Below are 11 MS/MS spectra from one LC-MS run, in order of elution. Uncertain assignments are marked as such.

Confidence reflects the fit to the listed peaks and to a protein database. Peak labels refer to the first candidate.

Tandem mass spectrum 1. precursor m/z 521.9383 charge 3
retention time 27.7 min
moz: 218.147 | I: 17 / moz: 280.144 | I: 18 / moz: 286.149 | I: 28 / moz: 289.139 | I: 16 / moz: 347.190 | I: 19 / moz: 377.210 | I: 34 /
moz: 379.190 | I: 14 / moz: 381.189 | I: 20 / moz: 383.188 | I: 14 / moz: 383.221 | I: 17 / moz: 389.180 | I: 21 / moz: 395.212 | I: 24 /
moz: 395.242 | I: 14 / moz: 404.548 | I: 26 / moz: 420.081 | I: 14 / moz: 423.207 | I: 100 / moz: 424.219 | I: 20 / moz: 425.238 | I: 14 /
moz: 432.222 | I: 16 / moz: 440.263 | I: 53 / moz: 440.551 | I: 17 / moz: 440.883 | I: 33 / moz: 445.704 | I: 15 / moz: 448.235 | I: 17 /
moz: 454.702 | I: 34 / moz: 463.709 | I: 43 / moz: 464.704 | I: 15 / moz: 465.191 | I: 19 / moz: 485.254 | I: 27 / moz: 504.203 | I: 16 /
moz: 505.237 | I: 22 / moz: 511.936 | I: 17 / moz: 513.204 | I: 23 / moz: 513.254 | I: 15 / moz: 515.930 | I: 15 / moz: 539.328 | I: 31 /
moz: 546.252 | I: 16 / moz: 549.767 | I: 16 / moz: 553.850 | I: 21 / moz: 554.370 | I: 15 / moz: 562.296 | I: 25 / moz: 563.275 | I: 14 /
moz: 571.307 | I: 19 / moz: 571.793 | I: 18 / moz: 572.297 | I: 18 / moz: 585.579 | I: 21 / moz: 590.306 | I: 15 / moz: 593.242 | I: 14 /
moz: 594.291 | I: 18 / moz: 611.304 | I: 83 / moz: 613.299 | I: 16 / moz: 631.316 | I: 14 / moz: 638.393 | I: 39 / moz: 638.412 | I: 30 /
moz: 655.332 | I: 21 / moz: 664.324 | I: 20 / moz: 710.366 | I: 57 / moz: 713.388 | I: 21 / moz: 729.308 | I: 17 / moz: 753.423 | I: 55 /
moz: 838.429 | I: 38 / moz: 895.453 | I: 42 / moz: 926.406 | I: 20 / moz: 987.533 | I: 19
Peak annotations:
440.263,y3 +H[Carbamidomethyl]VK
539.328,y4 +V
638.393,y5 +V
753.423,y6 +D
377.210,y6++
987.533,y8 +SF
571.307,y10++ +PG
286.149,b2 +ER
423.207,b3 +H
664.324,b6 +PGS
926.406,b8 +FD
463.709,b8++
513.254,b9++ +V
485.254,y8-H2O++
562.296,y10-H2O++
631.316,y11-NH3++
280.144,b5-H2O++
454.702,b8-H2O++
395.212,a3
515.930,precursor-H2O+++
389.180,PGSF internal
First choice: ERHPGSFDVVH[Carbamidomethyl]VK
Reliability: leaning, 70%
Close rivals: none close

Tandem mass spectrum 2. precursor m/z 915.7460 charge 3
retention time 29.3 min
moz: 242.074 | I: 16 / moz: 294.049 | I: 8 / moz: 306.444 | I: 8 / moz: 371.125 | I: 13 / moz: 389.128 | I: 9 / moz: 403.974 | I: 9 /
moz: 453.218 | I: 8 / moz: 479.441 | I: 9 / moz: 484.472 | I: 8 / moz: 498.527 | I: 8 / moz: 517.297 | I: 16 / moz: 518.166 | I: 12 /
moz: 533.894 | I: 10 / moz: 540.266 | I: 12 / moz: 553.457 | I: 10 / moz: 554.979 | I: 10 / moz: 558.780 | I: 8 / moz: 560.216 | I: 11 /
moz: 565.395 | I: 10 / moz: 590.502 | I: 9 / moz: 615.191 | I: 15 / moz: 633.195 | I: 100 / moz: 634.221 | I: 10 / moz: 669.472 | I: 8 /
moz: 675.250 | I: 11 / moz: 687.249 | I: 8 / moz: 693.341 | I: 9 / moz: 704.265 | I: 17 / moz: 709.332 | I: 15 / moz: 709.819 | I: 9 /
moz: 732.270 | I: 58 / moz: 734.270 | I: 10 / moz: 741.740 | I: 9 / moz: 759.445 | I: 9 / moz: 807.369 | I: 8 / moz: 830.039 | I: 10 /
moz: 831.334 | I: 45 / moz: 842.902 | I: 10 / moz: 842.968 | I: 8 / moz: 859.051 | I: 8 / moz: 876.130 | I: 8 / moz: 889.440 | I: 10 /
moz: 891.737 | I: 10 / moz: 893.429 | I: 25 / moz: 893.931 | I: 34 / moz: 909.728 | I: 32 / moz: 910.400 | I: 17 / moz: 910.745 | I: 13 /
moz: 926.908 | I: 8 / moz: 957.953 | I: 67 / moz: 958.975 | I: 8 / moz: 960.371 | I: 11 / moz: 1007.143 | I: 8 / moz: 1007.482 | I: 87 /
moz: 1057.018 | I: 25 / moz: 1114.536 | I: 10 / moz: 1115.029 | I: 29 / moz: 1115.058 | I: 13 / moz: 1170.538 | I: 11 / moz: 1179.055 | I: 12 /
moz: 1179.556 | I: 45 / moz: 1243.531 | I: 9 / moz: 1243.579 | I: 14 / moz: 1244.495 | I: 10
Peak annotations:
910.400,y8
842.902,y15++
1114.536,y19++
1179.055,y20++ +E
1243.579,y21++ +E
389.128,b3 +[Carbamidomethyl]-SDE
518.166,b4 +E
1170.538,y20-NH3++
242.074,b2-H2O
371.125,b3-H2O
909.728,precursor-H2O+++
First choice: [Carbamidomethyl]-SDEEC[Carbamidomethyl]RQVYPGKITDNM[Oxidation]LC[Carbamidomethyl]AGTK
Reliability: tentative, 40%
Close rivals: none close

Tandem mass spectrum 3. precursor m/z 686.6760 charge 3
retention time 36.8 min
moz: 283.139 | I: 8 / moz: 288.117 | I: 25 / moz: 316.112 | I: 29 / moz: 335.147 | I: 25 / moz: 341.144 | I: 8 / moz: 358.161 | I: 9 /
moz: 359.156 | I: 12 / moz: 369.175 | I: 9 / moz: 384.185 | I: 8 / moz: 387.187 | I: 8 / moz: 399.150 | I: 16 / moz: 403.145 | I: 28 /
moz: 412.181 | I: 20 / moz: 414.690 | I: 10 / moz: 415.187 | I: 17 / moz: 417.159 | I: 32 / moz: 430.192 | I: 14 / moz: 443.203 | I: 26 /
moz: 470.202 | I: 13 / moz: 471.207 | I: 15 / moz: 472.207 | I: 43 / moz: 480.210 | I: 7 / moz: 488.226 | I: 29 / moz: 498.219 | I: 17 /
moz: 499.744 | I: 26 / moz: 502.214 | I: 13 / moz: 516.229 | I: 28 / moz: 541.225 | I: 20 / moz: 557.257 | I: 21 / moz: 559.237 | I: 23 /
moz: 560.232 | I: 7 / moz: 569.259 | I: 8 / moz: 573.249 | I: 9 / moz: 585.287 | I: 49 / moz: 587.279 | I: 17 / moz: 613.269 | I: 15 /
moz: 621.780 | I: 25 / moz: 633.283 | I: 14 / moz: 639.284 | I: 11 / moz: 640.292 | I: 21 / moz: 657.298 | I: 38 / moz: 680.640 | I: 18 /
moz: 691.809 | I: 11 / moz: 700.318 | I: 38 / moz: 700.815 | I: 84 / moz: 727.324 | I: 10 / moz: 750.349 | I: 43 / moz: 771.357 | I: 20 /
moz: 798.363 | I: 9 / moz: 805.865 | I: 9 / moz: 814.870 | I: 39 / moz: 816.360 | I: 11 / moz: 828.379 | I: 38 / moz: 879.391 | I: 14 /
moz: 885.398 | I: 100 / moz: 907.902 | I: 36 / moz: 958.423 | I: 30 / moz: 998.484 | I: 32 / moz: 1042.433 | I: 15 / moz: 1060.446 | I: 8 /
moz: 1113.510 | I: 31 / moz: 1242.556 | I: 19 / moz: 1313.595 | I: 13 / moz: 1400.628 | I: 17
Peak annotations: none made
First choice: unassigned

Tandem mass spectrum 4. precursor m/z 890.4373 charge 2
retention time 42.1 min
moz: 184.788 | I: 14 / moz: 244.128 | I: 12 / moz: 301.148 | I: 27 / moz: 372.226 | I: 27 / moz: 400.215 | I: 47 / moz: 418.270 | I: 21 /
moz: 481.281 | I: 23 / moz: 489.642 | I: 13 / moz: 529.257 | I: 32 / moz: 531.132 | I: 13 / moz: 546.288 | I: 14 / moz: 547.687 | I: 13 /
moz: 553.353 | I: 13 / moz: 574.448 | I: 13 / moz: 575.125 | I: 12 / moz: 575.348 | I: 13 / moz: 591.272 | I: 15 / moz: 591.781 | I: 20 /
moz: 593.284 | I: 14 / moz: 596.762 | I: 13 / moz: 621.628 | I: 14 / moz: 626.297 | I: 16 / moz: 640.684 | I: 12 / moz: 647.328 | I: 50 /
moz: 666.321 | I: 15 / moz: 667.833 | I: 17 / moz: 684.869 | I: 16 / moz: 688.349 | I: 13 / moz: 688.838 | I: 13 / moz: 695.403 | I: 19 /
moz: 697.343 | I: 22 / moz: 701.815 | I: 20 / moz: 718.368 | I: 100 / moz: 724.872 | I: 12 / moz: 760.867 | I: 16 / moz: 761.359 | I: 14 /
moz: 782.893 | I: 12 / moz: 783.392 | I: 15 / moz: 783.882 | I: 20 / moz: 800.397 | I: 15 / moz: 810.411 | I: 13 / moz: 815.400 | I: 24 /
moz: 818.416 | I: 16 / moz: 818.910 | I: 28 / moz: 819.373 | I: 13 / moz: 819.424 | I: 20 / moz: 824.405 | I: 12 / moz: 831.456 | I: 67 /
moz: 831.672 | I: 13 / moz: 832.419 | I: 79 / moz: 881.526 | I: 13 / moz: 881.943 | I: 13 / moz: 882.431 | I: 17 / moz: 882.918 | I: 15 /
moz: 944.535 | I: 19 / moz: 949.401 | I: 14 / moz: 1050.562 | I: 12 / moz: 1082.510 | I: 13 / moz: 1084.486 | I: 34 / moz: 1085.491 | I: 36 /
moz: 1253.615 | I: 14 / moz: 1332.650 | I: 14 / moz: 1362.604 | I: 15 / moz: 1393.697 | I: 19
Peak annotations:
418.270,y4
647.328,y6 +ND
718.368,y7 +A
831.456,y8 +I
944.535,y9 +I
546.288,y10++ +M[Oxidation]
626.297,y11++ +C[Carbamidomethyl]
244.128,b2 +[Carbamidomethyl]-VS
301.148,b3 +G
400.215,b4 +V
529.257,b5 +E
949.401,b8 +C[Carbamidomethyl]M[Oxidation]I
1362.604,b12
First choice: [Carbamidomethyl]-VSGVEC[Carbamidomethyl]M[Oxidation]IIANDATVK
Reliability: leaning, 75%
Close rivals: none close

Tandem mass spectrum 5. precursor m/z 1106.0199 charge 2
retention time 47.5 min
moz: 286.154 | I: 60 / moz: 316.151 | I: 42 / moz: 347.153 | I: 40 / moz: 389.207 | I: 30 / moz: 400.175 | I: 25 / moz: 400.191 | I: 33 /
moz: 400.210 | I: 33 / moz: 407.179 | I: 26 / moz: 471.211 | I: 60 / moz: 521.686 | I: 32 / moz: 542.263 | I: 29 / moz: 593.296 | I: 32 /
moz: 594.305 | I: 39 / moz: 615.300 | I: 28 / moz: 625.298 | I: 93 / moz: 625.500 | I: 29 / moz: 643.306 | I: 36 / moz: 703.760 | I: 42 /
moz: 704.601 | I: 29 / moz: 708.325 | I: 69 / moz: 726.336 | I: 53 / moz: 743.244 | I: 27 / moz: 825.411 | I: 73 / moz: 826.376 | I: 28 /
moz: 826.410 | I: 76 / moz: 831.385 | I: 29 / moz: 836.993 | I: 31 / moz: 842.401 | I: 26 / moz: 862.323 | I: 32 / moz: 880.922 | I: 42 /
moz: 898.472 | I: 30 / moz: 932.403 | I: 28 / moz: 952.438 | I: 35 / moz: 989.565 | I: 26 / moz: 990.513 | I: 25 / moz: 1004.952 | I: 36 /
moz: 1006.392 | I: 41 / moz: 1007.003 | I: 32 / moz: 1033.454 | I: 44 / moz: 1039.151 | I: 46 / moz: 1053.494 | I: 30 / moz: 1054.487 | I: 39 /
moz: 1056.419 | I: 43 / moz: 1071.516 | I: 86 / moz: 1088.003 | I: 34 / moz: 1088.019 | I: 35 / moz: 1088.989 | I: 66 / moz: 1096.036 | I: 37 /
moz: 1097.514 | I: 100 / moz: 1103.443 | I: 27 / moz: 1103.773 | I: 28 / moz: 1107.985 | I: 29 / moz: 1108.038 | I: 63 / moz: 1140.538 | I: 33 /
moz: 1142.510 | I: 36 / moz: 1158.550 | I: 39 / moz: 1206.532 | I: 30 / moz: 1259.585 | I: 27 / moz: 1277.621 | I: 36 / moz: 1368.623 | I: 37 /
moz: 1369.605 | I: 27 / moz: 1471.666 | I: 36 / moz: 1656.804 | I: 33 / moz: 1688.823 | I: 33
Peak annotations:
389.207,y4
593.296,y6 +GF
952.438,y9 +PDF
1053.494,y10 +T
1140.538,y11 +S
1368.623,y13 +NN
400.175,b4
471.211,b5 +A
542.263,b6 +A
643.306,b7 +T
1071.516,b11
1158.550,b12 +S
1259.585,b13 +T
1471.666,b15 +PD
826.376,y16-H2O++
625.298,b7-H2O
726.336,b8-H2O
825.411,b9-H2O
1054.487,b11-NH3
1097.514,precursor-NH3++
826.410,b9-H2O isotope
First choice: [Carbamidomethyl]-IGGDAATTVNNSTPDFGFGGQK
Reliability: leaning, 75%
Close rivals: none close

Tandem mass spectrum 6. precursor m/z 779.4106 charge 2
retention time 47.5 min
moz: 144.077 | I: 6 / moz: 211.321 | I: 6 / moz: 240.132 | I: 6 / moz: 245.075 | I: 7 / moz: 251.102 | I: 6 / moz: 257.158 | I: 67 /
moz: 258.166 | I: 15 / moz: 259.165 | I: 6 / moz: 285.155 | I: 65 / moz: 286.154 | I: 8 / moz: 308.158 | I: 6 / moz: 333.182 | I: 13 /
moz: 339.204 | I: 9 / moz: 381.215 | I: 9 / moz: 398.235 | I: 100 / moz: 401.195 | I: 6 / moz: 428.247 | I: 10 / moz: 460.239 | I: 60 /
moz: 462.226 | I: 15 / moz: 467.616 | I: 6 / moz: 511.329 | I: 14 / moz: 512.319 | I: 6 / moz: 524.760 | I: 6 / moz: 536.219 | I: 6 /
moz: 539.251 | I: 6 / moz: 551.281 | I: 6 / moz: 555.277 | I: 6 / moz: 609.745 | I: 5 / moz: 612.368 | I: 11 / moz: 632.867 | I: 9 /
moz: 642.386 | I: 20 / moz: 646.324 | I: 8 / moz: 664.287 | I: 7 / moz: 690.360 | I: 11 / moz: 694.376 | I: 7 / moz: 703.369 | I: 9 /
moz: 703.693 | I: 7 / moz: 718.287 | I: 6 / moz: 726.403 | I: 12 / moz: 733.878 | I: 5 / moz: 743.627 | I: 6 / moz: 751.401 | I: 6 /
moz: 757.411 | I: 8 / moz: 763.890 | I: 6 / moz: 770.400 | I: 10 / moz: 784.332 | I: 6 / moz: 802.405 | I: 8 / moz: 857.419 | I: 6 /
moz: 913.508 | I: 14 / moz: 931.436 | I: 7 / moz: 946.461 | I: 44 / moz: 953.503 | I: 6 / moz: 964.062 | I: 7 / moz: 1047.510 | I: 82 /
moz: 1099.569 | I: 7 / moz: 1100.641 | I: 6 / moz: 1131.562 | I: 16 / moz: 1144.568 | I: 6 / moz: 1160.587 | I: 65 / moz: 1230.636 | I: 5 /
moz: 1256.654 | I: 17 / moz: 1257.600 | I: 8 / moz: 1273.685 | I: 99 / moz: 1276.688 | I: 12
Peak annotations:
333.182,y3 +SAR
462.226,y4 +E
703.369,y6 +QL
946.461,y8 +NE
1047.510,y9 +T
1160.587,y10 +L
1273.685,y11 +L
285.155,b2 +[Carbamidomethyl]-NI
398.235,b3 +L
511.329,b4 +L
612.368,b5 +T
726.403,b6 +N
1256.654,y11-NH3
381.215,b3-NH3
144.077,a1
257.158,a2
770.400,precursor-H2O++
First choice: [Carbamidomethyl]-NILLTNEQLESAR
Reliability: leaning, 70%
Close rivals: none close

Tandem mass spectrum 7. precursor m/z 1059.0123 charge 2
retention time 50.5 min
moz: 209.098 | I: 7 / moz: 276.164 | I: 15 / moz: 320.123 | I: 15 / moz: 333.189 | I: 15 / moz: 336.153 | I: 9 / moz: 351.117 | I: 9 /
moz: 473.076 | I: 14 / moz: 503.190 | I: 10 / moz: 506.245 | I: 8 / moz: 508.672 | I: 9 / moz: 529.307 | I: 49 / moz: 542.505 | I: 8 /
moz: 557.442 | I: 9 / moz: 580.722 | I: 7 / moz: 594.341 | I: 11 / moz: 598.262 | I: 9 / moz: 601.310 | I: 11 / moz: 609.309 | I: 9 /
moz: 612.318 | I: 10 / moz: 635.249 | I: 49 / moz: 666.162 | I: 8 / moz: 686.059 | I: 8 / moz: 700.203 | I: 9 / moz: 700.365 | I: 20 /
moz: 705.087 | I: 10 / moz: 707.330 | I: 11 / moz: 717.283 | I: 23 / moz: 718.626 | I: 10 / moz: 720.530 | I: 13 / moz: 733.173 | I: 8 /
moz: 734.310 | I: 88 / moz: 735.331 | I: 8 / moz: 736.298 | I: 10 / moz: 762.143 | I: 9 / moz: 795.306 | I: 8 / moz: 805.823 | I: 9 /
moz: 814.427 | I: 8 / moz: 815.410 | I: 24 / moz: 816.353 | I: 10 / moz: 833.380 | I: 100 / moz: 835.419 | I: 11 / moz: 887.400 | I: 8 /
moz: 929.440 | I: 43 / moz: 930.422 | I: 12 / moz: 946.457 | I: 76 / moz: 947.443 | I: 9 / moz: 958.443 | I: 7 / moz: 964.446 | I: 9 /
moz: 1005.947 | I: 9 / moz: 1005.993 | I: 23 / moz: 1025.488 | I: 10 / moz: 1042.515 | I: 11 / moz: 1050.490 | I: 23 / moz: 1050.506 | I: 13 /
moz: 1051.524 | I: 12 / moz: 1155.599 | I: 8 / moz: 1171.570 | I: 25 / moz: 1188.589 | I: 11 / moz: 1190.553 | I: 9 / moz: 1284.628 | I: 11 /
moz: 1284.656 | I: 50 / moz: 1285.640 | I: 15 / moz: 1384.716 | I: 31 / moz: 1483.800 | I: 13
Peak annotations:
276.164,y2 +TR
333.189,y3 +G
529.307,y5 +PV
700.365,y7 +GN
814.427,y8 +N
929.440,y9 +D
1171.570,y11 +IE
1284.656,y12 +L
320.123,b2 +[Carbamidomethyl]-FD
635.249,b5 +SNN
734.310,b6 +V
833.380,b7 +V
946.457,b8 +L
1188.589,b10 +IE
503.190,b4-H2O
717.283,b6-NH3
816.353,b7-NH3
1042.515,b9-NH3
1050.506,precursor-NH3++
First choice: [Carbamidomethyl]-FDSNNVVLIEDNGNPVGTR
Reliability: leaning, 75%
Close rivals: none close

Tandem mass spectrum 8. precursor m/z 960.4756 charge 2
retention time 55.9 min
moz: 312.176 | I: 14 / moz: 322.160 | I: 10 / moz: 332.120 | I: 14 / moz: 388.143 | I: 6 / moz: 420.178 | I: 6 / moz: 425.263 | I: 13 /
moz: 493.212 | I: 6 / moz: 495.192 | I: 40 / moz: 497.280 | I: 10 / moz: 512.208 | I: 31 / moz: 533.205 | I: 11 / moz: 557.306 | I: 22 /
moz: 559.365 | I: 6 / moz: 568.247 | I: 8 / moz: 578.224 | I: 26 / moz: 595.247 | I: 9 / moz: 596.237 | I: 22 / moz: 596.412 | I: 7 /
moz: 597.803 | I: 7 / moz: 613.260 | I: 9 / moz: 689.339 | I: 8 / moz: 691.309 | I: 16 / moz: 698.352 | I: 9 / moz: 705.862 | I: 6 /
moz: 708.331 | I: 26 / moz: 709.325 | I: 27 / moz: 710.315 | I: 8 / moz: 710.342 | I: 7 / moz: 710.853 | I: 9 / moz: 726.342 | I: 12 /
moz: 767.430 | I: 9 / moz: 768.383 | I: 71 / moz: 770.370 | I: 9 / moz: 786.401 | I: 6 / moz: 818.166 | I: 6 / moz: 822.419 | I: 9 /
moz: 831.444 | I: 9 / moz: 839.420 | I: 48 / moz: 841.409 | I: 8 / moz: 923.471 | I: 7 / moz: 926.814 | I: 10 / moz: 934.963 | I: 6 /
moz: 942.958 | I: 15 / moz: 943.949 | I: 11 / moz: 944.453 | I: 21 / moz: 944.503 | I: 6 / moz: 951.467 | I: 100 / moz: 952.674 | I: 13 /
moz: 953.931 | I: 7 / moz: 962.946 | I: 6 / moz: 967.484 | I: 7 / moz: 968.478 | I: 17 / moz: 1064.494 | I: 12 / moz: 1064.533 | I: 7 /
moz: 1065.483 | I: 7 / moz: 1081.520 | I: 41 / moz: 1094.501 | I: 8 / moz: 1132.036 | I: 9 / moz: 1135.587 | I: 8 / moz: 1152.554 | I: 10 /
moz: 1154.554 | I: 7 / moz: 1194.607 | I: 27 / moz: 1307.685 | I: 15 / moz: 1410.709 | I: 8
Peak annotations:
312.176,y2 +HR
425.263,y3 +L
768.383,y6 +PDM
967.484,y8 +QA
1194.607,y10 +LN
597.803,y10++
1307.685,y11 +L
786.401,y13++ +YT
512.208,b3 +[Carbamidomethyl]-QYY
613.260,b4 +T
726.342,b5 +L
839.420,b6 +L
1081.520,b8 +NQ
1152.554,b9 +A
332.120,b2-NH3
495.192,b3-NH3
595.247,b4-H2O
596.237,b4-NH3
708.331,b5-H2O
709.325,b5-NH3
822.419,b6-NH3
1064.494,b8-NH3
698.352,a5
951.467,precursor-H2O++
First choice: [Carbamidomethyl]-QYYTLLNQAPDMLHR
Reliability: leaning, 75%
Close rivals: none close

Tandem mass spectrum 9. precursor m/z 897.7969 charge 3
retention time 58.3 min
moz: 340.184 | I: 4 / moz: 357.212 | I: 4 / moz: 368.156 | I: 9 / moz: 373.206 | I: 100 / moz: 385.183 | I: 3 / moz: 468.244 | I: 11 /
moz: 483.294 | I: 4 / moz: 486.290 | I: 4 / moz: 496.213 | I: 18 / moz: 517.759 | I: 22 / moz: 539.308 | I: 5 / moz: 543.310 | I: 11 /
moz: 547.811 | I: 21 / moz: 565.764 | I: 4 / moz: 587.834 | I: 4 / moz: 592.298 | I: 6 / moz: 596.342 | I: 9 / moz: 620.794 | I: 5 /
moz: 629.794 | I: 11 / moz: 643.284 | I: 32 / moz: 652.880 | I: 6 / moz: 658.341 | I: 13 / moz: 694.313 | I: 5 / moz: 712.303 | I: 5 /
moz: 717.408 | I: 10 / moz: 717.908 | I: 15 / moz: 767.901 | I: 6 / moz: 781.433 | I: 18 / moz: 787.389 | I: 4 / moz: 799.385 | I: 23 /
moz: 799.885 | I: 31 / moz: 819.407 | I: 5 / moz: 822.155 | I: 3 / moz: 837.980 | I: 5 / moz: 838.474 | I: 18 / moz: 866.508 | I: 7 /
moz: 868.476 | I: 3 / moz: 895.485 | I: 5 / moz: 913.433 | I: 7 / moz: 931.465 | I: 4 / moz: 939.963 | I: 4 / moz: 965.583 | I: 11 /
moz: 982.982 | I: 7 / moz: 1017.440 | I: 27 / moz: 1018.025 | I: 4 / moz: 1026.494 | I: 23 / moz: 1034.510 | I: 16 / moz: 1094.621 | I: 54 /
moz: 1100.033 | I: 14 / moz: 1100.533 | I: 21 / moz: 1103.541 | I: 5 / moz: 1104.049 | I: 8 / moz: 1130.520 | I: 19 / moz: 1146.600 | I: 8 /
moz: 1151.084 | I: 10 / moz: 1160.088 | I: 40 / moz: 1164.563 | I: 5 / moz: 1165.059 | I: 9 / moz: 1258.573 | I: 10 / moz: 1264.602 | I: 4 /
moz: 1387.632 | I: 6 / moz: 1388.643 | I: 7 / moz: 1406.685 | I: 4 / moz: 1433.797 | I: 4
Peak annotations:
373.206,y3 +PEK
486.290,y4 +L
543.310,y5 +G
658.341,y6 +D
787.389,y7 +E
1017.440,y9 +DD
1130.520,y10 +L
565.764,y10++
1258.573,y11 +Q
629.794,y11++
1387.632,y12 +E
694.313,y12++
799.385,y14++ +PL
913.433,y16++ +VE
866.508,b8
965.583,b9 +V
483.294,b9++
1094.621,b10 +E
547.811,b10++
596.342,b11++ +P
652.880,b12++ +L
1433.797,b13 +E
717.408,b13++
781.433,b14++ +Q
837.980,b15++ +L
895.485,b16++ +D
1103.541,b20++
1160.088,b21++ +L
385.183,y7-H2O++
620.794,y11-H2O++
539.308,b10-NH3++
587.834,b11-NH3++
1151.084,b21-H2O++
1264.602,b23-NH3++
340.184,EPL internal
468.244,PLEQ internal
717.908,b13++ isotope
799.885,y14++ isotope
1104.049,b20++ isotope
1388.643,y12 isotope
First choice: TTTPRPVIVEPLEQLDDEDGLPEK
Reliability: confident, 99%
Close rivals: none close

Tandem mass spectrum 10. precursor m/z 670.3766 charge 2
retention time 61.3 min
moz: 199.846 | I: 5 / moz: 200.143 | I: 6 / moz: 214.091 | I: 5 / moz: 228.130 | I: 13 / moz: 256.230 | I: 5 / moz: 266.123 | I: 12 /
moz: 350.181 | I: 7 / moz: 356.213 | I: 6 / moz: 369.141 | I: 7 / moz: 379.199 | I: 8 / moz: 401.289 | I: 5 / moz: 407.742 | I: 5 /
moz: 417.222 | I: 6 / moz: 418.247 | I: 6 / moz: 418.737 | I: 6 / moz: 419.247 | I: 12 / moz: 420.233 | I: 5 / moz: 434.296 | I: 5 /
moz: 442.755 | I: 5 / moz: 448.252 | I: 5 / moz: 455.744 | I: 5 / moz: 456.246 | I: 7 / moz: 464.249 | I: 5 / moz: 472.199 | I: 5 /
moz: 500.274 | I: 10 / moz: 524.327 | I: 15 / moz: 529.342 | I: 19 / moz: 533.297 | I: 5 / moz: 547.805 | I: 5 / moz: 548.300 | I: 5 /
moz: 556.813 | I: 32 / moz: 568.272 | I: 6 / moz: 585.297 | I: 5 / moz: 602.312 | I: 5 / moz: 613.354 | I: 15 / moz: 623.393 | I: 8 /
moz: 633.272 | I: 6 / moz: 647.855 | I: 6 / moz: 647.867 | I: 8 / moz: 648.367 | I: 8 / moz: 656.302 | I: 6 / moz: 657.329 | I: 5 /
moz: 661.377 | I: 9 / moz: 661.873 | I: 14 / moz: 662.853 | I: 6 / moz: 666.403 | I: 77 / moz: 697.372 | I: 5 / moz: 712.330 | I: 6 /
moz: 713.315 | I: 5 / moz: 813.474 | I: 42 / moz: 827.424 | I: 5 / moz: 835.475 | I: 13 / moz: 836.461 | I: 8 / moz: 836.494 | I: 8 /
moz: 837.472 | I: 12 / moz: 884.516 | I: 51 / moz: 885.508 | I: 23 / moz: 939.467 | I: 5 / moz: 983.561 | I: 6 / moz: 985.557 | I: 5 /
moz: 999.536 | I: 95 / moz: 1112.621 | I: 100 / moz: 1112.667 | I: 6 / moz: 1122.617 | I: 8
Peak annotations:
401.289,y3 +IIR
529.342,y4 +Q
666.403,y5 +H
813.474,y6 +F
884.516,y7 +A
442.755,y7++
999.536,y8 +D
500.274,y8++
1112.621,y9 +I
556.813,y9++
613.354,y10++ +I
228.130,b2 +[Carbamidomethyl]-GI
456.246,b4 +ID
939.467,b8
547.805,y9-H2O++
548.300,y9-NH3++
200.143,a2
661.377,precursor-H2O++
661.873,precursor-NH3++
266.123,HQ internal
First choice: [Carbamidomethyl]-GIIDAFHQIIR
Reliability: leaning, 75%
Close rivals: none close

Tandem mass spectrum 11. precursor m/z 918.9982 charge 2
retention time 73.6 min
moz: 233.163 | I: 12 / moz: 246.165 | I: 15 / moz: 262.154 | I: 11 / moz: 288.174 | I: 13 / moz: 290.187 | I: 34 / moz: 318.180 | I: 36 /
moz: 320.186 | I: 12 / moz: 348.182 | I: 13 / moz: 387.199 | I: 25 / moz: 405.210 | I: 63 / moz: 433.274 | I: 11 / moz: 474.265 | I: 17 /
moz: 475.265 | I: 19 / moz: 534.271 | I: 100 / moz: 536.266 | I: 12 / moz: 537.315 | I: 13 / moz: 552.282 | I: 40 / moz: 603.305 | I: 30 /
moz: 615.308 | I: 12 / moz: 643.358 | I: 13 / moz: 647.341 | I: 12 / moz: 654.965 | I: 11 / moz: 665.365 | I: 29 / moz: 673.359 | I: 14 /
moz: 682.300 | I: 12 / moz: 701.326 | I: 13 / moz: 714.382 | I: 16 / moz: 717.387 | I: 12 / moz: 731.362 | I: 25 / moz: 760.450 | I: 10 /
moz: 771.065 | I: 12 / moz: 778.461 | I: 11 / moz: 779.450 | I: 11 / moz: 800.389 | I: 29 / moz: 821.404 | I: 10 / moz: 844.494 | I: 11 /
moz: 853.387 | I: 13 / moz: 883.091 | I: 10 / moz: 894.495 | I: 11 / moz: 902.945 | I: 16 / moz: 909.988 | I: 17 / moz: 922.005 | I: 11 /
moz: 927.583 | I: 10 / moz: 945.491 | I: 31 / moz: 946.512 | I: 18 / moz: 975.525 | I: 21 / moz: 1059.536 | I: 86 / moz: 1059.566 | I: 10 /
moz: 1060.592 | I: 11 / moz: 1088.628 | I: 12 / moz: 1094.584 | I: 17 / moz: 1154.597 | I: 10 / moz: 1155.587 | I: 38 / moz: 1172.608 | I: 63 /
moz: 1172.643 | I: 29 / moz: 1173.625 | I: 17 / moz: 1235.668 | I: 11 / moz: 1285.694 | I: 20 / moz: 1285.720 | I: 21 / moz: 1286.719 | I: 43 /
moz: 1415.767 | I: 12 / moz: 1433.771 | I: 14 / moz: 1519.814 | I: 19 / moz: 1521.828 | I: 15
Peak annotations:
474.265,y4
603.305,y5 +E
731.362,y6 +Q
945.491,y8 +TL
1059.536,y9 +N
1172.643,y10 +L
1285.720,y11 +L
643.358,y11++
1519.814,y13 +SF
318.180,b2 +[Carbamidomethyl]-IF
405.210,b3 +S
552.282,b4 +F
665.365,b5 +L
778.461,b6 +L
1154.597,y10-H2O
1155.587,y10-NH3
1415.767,y12-NH3
387.199,b3-H2O
534.271,b4-H2O
760.450,b6-H2O
975.525,b8-H2O
1088.628,b9-H2O
290.187,a2
909.988,precursor-H2O++
First choice: [Carbamidomethyl]-IFSFLLNTLQENVNK
Reliability: leaning, 70%
Close rivals: none close

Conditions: Sample from Homo sapiens. Sample conditions: strain: FreeStyle 293-F; material: cells; treatment: biotinylated GCGR agonist; dose: 1 µM; time: 10 min. The proteins had been digested by trypsin.